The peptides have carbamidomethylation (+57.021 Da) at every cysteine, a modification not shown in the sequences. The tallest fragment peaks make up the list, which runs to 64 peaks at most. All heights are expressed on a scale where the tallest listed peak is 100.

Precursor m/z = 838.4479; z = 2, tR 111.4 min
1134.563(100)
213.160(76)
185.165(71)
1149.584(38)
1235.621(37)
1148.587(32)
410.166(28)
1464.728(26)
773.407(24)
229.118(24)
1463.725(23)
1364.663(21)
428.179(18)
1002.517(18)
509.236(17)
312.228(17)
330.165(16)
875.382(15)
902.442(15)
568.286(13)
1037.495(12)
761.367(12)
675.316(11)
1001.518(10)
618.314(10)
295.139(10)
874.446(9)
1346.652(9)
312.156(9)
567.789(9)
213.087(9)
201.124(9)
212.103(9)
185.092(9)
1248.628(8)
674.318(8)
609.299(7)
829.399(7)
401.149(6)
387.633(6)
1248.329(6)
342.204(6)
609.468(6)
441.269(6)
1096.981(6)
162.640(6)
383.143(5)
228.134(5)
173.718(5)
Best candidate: VIVETPYLNEEEIK
Match probability: 90%
PTMs: none; Elemental formula: C76H122N16O26; Monoisotopic mass: 1674.8716 Da; Precursor mass error: +5.7 ppm; Share of listed intensity explained: 62%; Backbone bonds with an ion: 7 of 13; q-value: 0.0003; From protein: Deoxyribose-phosphate aldolase (deoC, O66540); Residues: 122-135; Species: Aquifex aeolicus; Neutral mass: 1674.881 Da
Identified fragments:
1134.563(100) y9
213.160(76) b2
185.165(71) a2
1149.584(38) ?
1235.621(37) y10
1148.587(32) ?
410.166(28) ?
1464.728(26) y12 M+1
773.407(24) ?
229.118(24) VE internal
1463.725(23) y12
1364.663(21) y11
428.179(18) ?
1002.517(18) ?
509.236(17) ?
312.228(17) b3
330.165(16) VET internal
875.382(15) ?
902.442(15) ?
568.286(13) y9²⁺ M+1
1037.495(12) y8
761.367(12) y6
675.316(11) ?
1001.518(10) ?
618.314(10) y10²⁺
295.139(10) ?
874.446(9) y7
1346.652(9) y11-H2O
312.156(9) VET-H2O internal
567.789(9) y9²⁺
213.087(9) ?
201.124(9) VE-CO internal
212.103(9) ?
185.092(9) ?
1248.628(8) ?
674.318(8) y11-NH3²⁺
609.299(7) y10-H2O²⁺
829.399(7) ?
401.149(6) ?
387.633(6) ?
1248.329(6) ?
342.204(6) IVE internal
609.468(6) ?
441.269(6) b4
1096.981(6) ?
162.640(6) ?
383.143(5) ?
228.134(5) LN internal
173.718(5) ?
Likely also present: DPNTVFVEGPEETLK (2+, m/z 837.91): b2 213.087, b4 428.179, y7 773.407, y8 902.442, y9 1001.518, y10 1148.587

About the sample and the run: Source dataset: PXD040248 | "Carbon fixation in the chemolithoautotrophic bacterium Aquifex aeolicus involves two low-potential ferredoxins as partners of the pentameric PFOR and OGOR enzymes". Sampled organism(s): Aquifex aeolicus. Recorded for this sample: strain: VF5; material: cells; medium: SME mineral medium with H2/CO2 and thiosulfate; time: late exponential phase; extract: soluble fraction. Proteins were digested with trypsin. Instrument: Q Exactive (fragmentation by HCD).